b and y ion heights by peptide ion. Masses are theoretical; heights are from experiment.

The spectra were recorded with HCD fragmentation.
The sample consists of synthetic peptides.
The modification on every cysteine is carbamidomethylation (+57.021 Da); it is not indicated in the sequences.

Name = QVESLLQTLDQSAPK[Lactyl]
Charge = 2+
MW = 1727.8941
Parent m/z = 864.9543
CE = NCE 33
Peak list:
1501.774 (6%)[y13] 1372.732 (19%)[y12]
1172.616 (57%)[y10] 1059.532 (100%)[y9]
602.314 (6%)[y5] 357.177 (9%)[b3]
228.134 (9%)[b2] 219.134 (24%)[y1]

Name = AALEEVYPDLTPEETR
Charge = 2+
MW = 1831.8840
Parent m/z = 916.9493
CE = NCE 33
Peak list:
1577.733 (4%)[y13] 1448.690 (7%)[y12]
1319.648 (18%)[y11] 1220.579 (46%)[y10]
1057.516 (100%)[y9] 960.463 (5%)[y8]
873.435 (2%)[b8] 845.436 (25%)[y7]
776.383 (2%)[b7] 732.352 (5%)[y6]
631.305 (15%)[y5] 613.319 (5%)[b6]
529.262 (2%)[y9++] 514.251 (9%)[b5]
405.209 (3%)[y3] 385.208 (8%)[b4]
276.167 (7%)[y2] 256.166 (6%)[b3]
175.119 (14%)[y1] 143.081 (2%)[b2]

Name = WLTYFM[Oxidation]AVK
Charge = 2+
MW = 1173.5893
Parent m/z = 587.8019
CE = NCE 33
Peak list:
988.517 (38%)[y8] 875.433 (100%)[y7]
774.385 (29%)[y6] 611.322 (28%)[y5]
464.254 (15%)[y4] 401.218 (9%)[b3]
317.218 (18%)[y3] 300.171 (28%)[b2]
246.181 (8%)[y2] 147.113 (38%)[y1]

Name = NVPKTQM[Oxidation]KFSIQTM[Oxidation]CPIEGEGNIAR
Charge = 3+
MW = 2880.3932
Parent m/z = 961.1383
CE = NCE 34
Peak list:
1262.087 (2%)[b22++] 1177.603 (3%)[b10]
1055.548 (100%)[y10] 958.495 (4%)[y9]
845.411 (17%)[y8] 716.369 (21%)[y7]
659.347 (3%)[y6] 530.305 (9%)[y5]
528.278 (6%)[y10++] 359.240 (3%)[y3]
330.177 (8%)[y6++] 311.171 (2%)[b3]
246.156 (3%)[y2] 175.119 (22%)[y1]

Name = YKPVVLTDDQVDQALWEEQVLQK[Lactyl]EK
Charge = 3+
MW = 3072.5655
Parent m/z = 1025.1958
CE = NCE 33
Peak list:
1685.875 (13%)[b15] 1572.827 (19%)[y12]
1572.790 (19%)[b14] 1501.790 (20%)[y11]
1501.753 (20%)[b13] 1388.706 (92%)[y10]
1373.695 (20%)[b12] 1299.658 (19%)[b22++]
1202.626 (65%)[y9] 1159.599 (21%)[b10]
1073.584 (64%)[y8] 1031.541 (17%)[b9]
944.541 (25%)[y7] 816.483 (43%)[y6]
717.414 (100%)[y5] 700.439 (14%)[b6]
604.330 (46%)[y4] 476.271 (86%)[y3]
292.166 (23%)[b2] 276.155 (23%)[y2]
147.113 (42%)[y1]

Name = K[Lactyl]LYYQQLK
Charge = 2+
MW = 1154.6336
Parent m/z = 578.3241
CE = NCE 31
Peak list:
1009.535 (1%)[b7] 955.525 (24%)[y7]
896.451 (1%)[b6] 842.441 (100%)[y6]
768.393 (2%)[b5] 679.377 (31%)[y5]
640.334 (1%)[b4] 516.314 (9%)[y4]
505.271 (2%)[b7++] 478.266 (8%)[y7++]
477.271 (22%)[b3] 388.255 (10%)[y3]
384.700 (1%)[b5++] 314.207 (30%)[b2]
260.197 (25%)[y2] 147.113 (33%)[y1]

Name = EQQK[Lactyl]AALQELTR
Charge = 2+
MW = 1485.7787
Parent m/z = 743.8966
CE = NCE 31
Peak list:
1229.685 (21%)[y10] 1101.626 (42%)[y9]
1098.543 (1%)[b9] 969.500 (1%)[b8]
901.510 (100%)[y8] 841.441 (1%)[b7]
830.473 (79%)[y7] 759.436 (51%)[y6]
728.357 (2%)[b6] 657.320 (9%)[b5]
646.352 (42%)[y5] 586.283 (5%)[b4]
518.293 (26%)[y4] 389.251 (15%)[y3]
386.167 (11%)[b3] 276.167 (14%)[y2]
258.108 (24%)[b2] 175.119 (41%)[y1]